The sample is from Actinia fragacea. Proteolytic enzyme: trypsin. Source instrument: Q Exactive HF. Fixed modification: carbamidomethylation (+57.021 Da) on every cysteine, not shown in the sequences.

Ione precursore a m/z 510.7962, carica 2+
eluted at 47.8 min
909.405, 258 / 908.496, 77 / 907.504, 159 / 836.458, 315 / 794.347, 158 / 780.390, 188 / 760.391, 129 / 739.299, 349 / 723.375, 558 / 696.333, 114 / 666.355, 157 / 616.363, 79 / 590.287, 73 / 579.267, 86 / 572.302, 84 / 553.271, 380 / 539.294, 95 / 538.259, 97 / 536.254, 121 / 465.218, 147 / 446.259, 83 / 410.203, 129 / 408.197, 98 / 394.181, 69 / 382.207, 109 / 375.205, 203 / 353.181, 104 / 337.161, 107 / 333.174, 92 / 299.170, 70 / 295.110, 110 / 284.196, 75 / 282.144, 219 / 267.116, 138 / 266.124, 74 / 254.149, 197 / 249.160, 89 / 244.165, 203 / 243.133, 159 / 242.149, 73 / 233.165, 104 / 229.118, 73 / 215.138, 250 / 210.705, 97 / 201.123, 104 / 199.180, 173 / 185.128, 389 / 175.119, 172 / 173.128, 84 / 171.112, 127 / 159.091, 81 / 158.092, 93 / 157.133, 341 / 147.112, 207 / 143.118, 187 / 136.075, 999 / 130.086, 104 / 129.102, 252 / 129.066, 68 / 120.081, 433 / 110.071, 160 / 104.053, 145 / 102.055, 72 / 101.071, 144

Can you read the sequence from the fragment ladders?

The precursor's neutral mass is 1019.578 Da, given m/z 510.7962 and charge 2+.

y ladder, read from the C-terminal end, beginning with water plus a proton (19.018):
y1 175.119: +156.101 = R
y ion 553.271: +378.152 = a gap, left open
y ion 666.355: +113.084 = L/I
y ion 723.375: +57.020 = G
y ion 836.458: +113.083 = L/I
y ion 907.504: +71.046 = A
How far from the last y ion to MH+? 113.08 = L/I

Result: LALGL[378.152 Da]R, incomplete where a mass is shown. L stands for leucine or isoleucine, which have the same mass.

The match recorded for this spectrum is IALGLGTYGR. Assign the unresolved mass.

378.152 = GTYG (calculated 378.154)
Total: 1019.576 Da calculated, 1019.578 Da from the precursor.

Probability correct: 99%
Labelled peaks:
y1 175.119
y5 553.271
y6 666.355
y7 723.375
y8 836.458
y9 907.504
b2 185.128
y1-NH3 158.092
a2 157.133
int(ALG) 242.149
int(LGL) 284.196
Imm-Y 136.075